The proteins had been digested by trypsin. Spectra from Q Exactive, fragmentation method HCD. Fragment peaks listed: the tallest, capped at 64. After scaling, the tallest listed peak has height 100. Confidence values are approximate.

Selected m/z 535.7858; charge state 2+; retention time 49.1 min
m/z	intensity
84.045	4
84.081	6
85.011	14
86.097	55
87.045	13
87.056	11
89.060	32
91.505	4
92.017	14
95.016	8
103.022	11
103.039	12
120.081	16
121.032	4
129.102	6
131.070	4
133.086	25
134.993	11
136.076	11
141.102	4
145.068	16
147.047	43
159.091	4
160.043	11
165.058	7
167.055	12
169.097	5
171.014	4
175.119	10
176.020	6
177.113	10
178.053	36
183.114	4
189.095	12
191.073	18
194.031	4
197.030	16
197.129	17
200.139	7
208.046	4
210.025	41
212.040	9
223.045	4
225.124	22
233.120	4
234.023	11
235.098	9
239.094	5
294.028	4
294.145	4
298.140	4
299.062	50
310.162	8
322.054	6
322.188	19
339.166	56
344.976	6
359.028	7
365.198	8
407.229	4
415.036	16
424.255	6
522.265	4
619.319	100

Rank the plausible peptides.
[-17.0265]-QLNIPAEFR, 99%

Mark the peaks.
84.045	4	a1+
84.081	6	none
85.011	14	none
86.097	55	imm L/I
87.045	13	none
87.056	11	imm N
89.060	32	none
91.505	4	none
92.017	14	none
95.016	8	none
103.022	11	none
103.039	12	none
120.081	16	imm F
121.032	4	none
129.102	6	none
131.070	4	none
133.086	25	none
134.993	11	none
136.076	11	none
141.102	4	none
145.068	16	none
147.047	43	none
159.091	4	none
160.043	11	none
165.058	7	none
167.055	12	none
169.097	5	none
171.014	4	none
175.119	10	y1+
176.020	6	none
177.113	10	none
178.053	36	none
183.114	4	none
189.095	12	none
191.073	18	none
194.031	4	none
197.030	16	none
197.129	17	a2+
200.139	7	none
208.046	4	none
210.025	41	none
212.040	9	none
223.045	4	none
225.124	22	b2+
233.120	4	none
234.023	11	none
235.098	9	none
239.094	5	none
294.028	4	none
294.145	4	none
298.140	4	PAE internal
299.062	50	none
310.162	8	y5++
322.054	6	none
322.188	19	y2+
339.166	56	b3+
344.976	6	none
359.028	7	none
365.198	8	none
407.229	4	none
415.036	16	none
424.255	6	none
522.265	4	y4+
619.319	100	y5+

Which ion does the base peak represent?
It is y5+ at m/z 619.319: the last 5 residues (PAEFR), charge 1+.

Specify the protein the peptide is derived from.
Acetylglutamate kinase, chloroplastic (NAGK, Q9SCL7), residues 136 to 144 (shared; other genes: 2).

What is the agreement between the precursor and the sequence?
The calculated m/z comes out at 535.7851, for an error of +1.3 ppm.

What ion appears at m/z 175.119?
The ion at m/z 175.119 is y1+, corresponding to the last residue (R), charge 1+.